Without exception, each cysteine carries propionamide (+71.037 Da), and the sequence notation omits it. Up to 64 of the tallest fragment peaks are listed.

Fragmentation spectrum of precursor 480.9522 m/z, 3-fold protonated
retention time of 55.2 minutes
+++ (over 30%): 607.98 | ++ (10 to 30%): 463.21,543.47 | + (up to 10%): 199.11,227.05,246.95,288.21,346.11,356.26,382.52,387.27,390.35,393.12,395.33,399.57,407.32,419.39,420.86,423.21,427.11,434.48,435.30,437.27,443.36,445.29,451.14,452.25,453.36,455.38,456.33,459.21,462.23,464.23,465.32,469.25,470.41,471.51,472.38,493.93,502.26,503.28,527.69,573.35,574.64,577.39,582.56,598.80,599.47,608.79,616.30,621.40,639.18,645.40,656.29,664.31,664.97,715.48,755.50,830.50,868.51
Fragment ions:
y11++: 607.98
y10++: 543.47
y9++: 493.93
b2+: 227.05
a2+: 199.11
y4+: 502.26
y5+: 573.35
b9++: 470.41
b3+: 356.26
b4+: 455.38
y12++: 664.31
Assignment: LIEVGKDIADVIR
Confidence in the match: 0.99
Modified residues: none; Monoisotopic mass: 1439.8348 Da; Precursor error: -0.0 ppm; Intensity explained: 58%; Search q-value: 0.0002

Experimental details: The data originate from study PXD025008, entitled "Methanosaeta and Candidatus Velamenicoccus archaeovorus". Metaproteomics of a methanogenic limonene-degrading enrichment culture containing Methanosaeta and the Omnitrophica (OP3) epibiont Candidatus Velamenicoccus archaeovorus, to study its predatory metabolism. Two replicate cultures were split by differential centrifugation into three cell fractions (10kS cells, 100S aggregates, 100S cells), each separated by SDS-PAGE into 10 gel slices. The sample: run type: fraction series; organism: Methanosaeta and Candidatus Velamenicoccus archaeovorus (enrichment culture); material: cells; medium: methanogenic medium with limonene as carbon source; extract: 10 000 S pellet (10kS cells); fraction: gel slice 02. The digest was prepared with trypsin. Note that the data were acquired on LTQ Orbitrap Velos with CID fragmentation. The fragment scans are low resolution (about ±0.5 m/z).